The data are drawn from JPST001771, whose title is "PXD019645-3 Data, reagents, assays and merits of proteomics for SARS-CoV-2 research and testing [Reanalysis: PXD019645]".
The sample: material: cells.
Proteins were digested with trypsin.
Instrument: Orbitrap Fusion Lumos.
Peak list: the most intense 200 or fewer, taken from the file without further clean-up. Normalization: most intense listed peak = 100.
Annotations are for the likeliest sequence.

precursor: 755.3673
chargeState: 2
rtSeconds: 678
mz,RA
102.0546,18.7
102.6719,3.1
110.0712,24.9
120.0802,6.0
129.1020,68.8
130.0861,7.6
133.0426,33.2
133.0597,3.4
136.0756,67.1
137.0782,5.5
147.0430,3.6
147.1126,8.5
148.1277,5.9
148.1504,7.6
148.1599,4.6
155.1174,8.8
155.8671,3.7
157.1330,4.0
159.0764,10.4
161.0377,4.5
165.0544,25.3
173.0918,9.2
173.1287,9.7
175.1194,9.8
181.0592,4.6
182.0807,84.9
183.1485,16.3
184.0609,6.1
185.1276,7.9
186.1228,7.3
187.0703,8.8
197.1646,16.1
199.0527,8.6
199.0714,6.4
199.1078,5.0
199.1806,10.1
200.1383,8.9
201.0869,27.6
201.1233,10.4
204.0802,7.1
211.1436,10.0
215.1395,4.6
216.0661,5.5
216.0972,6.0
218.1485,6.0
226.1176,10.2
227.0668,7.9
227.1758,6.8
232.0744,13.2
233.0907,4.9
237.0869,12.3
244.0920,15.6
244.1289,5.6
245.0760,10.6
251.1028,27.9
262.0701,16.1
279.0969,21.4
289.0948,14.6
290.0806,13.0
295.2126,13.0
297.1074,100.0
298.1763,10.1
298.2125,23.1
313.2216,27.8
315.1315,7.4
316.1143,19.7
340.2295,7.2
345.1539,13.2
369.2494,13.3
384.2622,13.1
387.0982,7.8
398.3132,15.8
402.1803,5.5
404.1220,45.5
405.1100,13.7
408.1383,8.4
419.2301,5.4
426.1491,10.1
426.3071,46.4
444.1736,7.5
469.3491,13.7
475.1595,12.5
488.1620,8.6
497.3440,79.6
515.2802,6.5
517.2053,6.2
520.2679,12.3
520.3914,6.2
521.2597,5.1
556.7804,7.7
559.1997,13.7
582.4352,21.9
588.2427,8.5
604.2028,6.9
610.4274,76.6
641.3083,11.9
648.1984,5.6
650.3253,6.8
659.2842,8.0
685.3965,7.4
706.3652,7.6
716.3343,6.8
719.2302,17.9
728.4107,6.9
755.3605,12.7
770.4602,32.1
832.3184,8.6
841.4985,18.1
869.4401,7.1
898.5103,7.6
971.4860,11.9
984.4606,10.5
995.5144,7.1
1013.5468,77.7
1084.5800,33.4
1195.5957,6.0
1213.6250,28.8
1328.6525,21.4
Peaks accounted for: Imm-E = 102.0546 | Imm-C(cam) = 133.0426 | Imm-Y = 136.0756 | Imm-Y iso1 = 137.0782 | internal-AL-CO = 157.1330 | internal-DA-CO = 159.0764 | internal-AE-CO = 173.0918 | y(1) = 182.0807 | internal-AL = 185.1276 | internal-DA = 187.0703 | internal-LL-CO = 199.1806 | b(2) = 200.1383 | internal-AE = 201.0869 | internal-C(cam)A-CO = 204.0802 | internal-ED-H2O = 227.0668 | internal-LL = 227.1758 | internal-C(cam)A = 232.0744 | internal-AGD = 244.0920 | internal-ED = 245.0760 | y(2)-H2O = 279.0969 | internal-C(cam)AG = 289.0948 | b(3)-H2O = 295.2126 | y(2) = 297.1074 | internal-ALL = 298.2125 | b(3) = 313.2216 | internal-AGDA = 315.1315 | internal-DAE = 316.1143 | internal-ALLA = 369.2494 | a(4) = 398.3132 | internal-IC(cam)AG = 402.1803 | internal-C(cam)AGD = 404.1220 | y(3)-H2O = 408.1383 | y(3) = 426.1491 | b(4) = 426.3071 | a(5) = 469.3491 | b(5) = 497.3440 | a(6) = 582.4352 | b(6) = 610.4274 | p++ = 755.3605 | b(7) = 770.4602 | b(8) = 841.4985 | b(9) = 898.5103 | b(10) = 1013.5468 | b(11) = 1084.5800 | b(12)-H2O = 1195.5957 | b(12) = 1213.6250 | b(13) = 1328.6525
Candidate: KALLAIC(cam)AGDAEDY [99%]
Modifications: carbamidomethylation on C7; Molecular formula: C65H104N16O23S; Theoretical neutral mass: 1508.7181 Da; Error: +1.3 ppm; Share of listed intensity explained: 62%; Bonds covered: 12 of 13; Measured neutral mass: 1508.720 Da; Order taken from the database: K1-A2